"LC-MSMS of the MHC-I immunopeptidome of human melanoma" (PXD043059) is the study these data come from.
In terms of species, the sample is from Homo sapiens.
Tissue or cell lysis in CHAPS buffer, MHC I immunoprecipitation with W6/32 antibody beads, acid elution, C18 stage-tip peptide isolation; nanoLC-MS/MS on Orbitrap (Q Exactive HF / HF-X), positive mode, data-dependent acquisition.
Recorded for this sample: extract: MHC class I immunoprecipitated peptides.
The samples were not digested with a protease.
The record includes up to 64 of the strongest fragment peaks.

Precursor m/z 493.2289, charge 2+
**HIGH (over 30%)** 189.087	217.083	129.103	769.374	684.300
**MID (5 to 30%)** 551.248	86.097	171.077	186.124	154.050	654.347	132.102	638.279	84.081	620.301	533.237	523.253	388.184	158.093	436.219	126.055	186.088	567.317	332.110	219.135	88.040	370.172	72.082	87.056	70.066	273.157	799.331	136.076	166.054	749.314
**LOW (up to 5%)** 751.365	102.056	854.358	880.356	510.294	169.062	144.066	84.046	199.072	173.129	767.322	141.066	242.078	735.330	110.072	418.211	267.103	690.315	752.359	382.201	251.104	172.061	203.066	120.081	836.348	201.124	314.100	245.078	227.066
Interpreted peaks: 132.10 is y1 +I; 219.14 is y2 +S; 382.20 is y3 +Y; 510.29 is y4 +K; 567.32 is y5 +G; 654.35 is y6 +S; 769.37 is y7 +D; 217.08 is b2 +SE; 332.11 is b3 +D; 767.32 is b7; 854.36 is b8 +S; 201.12 is y2-H2O; 751.37 is y7-H2O; 199.07 is b2-H2O; 314.10 is b3-H2O; 749.31 is b7-H2O; 836.35 is b8-H2O; 189.09 is a2; 186.12 is internal-GK; 203.07 is internal-DS; 227.07 is internal-ED-H2O; 245.08 is internal-ED; 251.10 is internal-YS; 273.16 is internal-SGK; 388.18 is internal-DSGK; 436.22 is internal-SGKY; 84.05 is imm E-H2O; 84.08 is imm K-NH3; 86.10 is imm L/I; 88.04 is imm D; 102.06 is imm E; 136.08 is imm Y
Possible identities:
- SEDSGKYSI: secure
Modifications: none | Formula: C41H64N10O18 | Calculated monoisotopic mass: 984.4400 Da | Intensity explained: 57% | Cleavages seen: 7 of 8 | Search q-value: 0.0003 | Taxon: Homo sapiens | Measured neutral mass: 984.443 Da